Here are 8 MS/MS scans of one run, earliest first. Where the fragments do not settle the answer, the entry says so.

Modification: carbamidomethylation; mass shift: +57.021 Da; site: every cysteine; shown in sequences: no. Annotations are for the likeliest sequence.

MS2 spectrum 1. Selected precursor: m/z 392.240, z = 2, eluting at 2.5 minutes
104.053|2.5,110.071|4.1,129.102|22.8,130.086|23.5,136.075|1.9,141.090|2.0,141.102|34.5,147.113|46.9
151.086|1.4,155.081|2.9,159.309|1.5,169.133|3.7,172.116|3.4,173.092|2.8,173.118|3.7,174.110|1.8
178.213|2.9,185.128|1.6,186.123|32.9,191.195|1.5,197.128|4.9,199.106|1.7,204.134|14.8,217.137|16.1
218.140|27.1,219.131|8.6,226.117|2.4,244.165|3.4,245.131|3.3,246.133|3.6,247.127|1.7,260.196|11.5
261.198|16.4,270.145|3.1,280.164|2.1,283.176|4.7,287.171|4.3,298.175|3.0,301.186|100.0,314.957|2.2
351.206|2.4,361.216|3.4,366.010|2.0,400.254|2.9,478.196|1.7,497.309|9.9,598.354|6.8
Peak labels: no ion series assigned
Rank 1: unassigned

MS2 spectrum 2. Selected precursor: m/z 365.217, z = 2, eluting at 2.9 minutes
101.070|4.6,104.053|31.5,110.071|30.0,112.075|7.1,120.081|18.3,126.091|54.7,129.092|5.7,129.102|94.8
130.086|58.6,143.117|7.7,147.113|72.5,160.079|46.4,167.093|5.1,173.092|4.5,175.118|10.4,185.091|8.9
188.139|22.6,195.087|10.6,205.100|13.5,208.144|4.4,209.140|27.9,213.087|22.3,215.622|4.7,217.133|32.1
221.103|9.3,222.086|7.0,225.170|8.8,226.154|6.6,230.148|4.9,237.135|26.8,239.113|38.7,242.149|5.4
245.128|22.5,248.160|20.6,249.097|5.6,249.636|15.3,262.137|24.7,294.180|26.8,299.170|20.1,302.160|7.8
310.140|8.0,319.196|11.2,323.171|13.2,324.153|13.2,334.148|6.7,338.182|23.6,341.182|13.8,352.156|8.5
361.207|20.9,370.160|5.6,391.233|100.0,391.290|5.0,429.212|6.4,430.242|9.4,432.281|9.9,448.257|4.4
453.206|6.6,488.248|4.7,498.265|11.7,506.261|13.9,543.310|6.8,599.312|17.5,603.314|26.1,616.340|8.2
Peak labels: no ion series assigned
Rank 1: not identified

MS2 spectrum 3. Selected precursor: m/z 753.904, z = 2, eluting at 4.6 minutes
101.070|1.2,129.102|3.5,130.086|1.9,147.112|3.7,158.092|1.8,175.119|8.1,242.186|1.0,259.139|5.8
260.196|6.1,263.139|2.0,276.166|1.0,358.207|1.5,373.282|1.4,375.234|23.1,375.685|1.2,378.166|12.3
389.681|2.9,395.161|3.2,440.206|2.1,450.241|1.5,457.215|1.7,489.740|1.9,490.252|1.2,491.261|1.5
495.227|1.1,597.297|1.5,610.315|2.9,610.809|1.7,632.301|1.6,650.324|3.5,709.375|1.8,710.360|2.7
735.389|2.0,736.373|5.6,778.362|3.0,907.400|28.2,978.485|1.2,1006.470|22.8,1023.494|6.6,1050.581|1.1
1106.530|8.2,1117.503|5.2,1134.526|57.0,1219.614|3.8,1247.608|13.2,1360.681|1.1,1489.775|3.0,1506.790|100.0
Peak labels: 147.112 y(1); 260.196 y(2); 373.282 y(3); 1050.581 y(9); 457.215 b(4); 778.362 b(7); 389.681 b(7)++; 907.400 b(8); 1006.470 b(9); 1134.526 b(10); 1247.608 b(11); 1360.681 b(12); 129.102 y(1)-H2O; 130.086 y(1)-NH3; 242.186 y(2)-H2O; 495.227 b(9)-NH3++; 1117.503 b(10)-NH3; 1106.530 a(10); 1219.614 a(11); 1506.790 parent; 101.070 Imm-Q
Rank 1: NGERPSHEVQIIK (confidence 99%)
Matched intensity: 72%

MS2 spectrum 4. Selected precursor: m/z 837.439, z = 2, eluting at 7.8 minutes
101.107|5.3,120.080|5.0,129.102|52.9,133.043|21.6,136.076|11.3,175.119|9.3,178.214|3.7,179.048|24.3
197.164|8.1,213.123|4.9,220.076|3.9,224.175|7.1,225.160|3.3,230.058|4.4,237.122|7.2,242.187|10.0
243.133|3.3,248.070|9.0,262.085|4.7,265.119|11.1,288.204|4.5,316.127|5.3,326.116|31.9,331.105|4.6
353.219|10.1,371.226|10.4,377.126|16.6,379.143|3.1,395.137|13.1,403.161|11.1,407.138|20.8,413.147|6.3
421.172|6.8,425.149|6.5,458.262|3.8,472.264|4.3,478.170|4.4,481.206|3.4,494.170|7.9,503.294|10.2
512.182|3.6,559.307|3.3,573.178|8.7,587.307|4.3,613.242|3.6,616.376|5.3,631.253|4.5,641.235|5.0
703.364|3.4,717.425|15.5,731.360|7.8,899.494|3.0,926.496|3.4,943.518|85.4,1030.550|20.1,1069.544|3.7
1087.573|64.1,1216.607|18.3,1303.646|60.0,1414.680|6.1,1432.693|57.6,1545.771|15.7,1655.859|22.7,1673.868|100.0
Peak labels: no ion series assigned
Rank 1: no reliable match

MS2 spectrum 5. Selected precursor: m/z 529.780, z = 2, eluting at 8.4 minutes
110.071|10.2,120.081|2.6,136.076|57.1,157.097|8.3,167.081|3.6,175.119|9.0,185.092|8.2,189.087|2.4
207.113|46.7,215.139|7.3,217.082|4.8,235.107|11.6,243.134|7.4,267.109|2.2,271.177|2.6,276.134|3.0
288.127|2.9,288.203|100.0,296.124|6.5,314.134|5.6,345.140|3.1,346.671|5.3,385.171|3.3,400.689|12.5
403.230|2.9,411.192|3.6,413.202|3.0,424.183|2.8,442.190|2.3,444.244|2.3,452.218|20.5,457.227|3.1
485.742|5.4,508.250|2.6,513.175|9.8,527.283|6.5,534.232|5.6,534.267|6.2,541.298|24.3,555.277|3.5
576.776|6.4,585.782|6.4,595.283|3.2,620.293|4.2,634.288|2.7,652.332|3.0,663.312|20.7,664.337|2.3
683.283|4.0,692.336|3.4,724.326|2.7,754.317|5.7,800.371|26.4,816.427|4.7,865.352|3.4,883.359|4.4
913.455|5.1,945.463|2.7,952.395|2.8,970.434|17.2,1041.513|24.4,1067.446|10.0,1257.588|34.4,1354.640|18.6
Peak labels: 444.244 y(4); 541.298 y(5); 816.427 y(7); 945.463 y(8); 243.134 b(2); 652.332 y(6)-NH3; 215.139 a(2); 120.081 Imm-F
Rank 1: IEFQPPEAK (confidence 55%)

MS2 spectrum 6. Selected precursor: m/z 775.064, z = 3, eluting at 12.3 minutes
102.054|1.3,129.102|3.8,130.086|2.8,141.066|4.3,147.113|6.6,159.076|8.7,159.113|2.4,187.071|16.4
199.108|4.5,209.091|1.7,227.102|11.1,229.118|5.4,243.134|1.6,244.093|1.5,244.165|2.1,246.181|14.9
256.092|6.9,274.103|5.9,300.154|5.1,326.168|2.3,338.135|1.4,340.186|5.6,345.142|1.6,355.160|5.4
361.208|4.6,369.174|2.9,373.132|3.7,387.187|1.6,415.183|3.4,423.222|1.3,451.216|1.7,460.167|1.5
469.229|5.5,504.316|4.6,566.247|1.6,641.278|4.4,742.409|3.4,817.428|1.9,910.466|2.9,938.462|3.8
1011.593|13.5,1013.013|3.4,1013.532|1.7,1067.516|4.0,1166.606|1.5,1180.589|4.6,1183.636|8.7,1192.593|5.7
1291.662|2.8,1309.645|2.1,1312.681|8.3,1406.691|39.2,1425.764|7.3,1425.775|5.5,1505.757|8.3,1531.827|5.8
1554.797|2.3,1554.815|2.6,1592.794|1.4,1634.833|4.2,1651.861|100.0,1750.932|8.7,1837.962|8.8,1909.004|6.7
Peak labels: 147.113 y(1); 246.181 y(2); 361.208 y(3); 742.409 y(7); 1011.593 y(9); 1183.636 y(11); 1312.681 y(12); 1425.764 y(13); 1554.815 y(14); 1651.861 y(15); 1750.932 y(16); 1837.962 y(17); 1909.004 y(18); 187.071 b(2); 300.154 b(3); 415.183 b(4); 129.102 y(1)-H2O; 130.086 y(1)-NH3; 1166.606 y(11)-NH3; 1634.833 y(15)-NH3; 817.428 y(15)-H2O++; 159.076 a(2); 387.187 a(4); 199.108 int PE-CO; 209.091 int PE-H2O; 227.102 int PE; 229.118 int ID; 243.134 int EI; 256.092 int DAS-H2O; 274.103 int DAS; 326.168 int VPE; 340.186 int PEL; 469.229 int PELE; 641.278 int PELEGD; 102.054 Imm-E
Rank 1: GEIDASVPELEGDLRGPQVDVK (confidence 99%)
Matched intensity: 70%

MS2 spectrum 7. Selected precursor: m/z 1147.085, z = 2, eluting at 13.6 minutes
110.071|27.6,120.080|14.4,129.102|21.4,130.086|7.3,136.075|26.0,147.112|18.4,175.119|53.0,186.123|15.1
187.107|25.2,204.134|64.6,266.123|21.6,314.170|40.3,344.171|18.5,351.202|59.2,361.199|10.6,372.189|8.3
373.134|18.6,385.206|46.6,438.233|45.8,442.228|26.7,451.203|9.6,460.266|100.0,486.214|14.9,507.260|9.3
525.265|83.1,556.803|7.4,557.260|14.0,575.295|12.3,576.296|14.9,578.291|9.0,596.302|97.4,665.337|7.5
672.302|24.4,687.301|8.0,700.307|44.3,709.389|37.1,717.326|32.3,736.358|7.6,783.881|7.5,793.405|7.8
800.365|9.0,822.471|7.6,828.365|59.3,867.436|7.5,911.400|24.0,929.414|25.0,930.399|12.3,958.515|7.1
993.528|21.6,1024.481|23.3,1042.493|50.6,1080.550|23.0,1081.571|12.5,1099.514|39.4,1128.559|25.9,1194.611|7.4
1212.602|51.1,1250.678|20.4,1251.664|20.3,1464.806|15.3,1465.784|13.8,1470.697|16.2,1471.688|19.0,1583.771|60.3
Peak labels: no ion series assigned
Rank 1: none found

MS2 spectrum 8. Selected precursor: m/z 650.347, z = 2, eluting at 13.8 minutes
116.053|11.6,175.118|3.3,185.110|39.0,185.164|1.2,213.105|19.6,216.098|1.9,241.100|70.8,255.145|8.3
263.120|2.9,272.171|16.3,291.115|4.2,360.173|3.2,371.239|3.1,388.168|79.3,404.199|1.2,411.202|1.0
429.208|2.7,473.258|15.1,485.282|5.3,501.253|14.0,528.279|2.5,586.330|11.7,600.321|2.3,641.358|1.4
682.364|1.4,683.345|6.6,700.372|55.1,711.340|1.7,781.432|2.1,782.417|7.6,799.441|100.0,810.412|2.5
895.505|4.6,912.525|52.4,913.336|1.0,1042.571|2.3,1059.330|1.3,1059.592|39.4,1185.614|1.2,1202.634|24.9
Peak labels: no ion series assigned
Rank 1: unknown

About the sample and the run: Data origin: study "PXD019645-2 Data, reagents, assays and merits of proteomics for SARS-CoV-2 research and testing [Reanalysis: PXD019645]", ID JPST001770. Cleavage enzyme: trypsin. Measurements were performed with Orbitrap Fusion Lumos as the instrument.